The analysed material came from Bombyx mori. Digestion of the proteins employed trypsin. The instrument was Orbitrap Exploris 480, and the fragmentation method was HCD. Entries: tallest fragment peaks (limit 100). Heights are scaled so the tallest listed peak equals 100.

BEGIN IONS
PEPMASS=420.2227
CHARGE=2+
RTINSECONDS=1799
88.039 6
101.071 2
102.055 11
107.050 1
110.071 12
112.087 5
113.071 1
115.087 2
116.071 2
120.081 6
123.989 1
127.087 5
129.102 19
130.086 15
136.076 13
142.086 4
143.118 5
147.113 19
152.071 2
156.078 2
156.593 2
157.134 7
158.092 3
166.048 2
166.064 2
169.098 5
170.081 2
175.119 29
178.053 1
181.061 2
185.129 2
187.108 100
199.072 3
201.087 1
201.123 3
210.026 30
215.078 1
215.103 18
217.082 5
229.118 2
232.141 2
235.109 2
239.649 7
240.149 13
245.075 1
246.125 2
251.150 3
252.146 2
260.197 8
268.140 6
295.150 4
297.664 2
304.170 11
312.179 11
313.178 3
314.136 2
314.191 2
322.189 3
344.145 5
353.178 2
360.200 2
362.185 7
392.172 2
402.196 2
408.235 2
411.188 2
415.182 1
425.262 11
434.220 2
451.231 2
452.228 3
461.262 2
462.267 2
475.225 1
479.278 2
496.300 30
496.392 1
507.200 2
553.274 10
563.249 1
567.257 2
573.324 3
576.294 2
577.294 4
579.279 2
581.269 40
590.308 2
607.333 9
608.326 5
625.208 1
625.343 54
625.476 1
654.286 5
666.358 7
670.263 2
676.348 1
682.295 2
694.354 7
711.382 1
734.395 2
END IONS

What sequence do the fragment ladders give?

Neutral mass 838.431 Da (precursor m/z 420.2227, 2+).

y-ion series, C-terminus onward, starting at 19.018 (water plus a proton):
y1 175.119: +156.101 = R
y2 312.179: +137.060 = H
y3 425.262: +113.083 = L/I
y4 496.300: +71.038 = A
y5 625.343: +129.043 = E
Subtract the last y ion from the whole peptide (MH+): 214.10 = perhaps D + V (order unknown)

b ions in order from the N-terminus, measured from a proton (1.007):
b2 215.103: +214.096 = perhaps D + V (order unknown)
b3 344.145: +129.042 = E
b4 415.182: +71.037 = A
What is left from the last b ion to MH+ less water: 406.25 = a stretch of undetermined residues

That gives <gap 214.096>EALHR; these steps do not settle the rest. Read L as L or I.

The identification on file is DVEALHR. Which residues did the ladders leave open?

214.096 Da is DV, whose residues add up to 214.095.
Calculated mass 838.430 Da; observed 838.431 Da.

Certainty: 98%
Matched peaks: {"175.119": "y1", "312.179": "y2", "425.262": "y3", "496.300": "y4", "625.343": "y5", "313.178": "y5^2+", "215.103": "b2", "344.145": "b3", "415.182": "b4", "158.092": "y1-17", "295.150": "y2-17", "408.235": "y3-17", "479.278": "y4-17", "607.333": "y5-18", "304.170": "y5-18^2+", "88.039": "a1", "187.108": "a2", "157.134": "AL-28 internal", "185.129": "AL internal", "201.087": "EA internal", "201.123": "VE-28 internal", "229.118": "VE internal", "251.150": "LH internal", "322.189": "ALH internal", "451.231": "EALH internal", "102.055": "imm(E)", "110.071": "imm(H)", "112.087": "imm(R-17)"}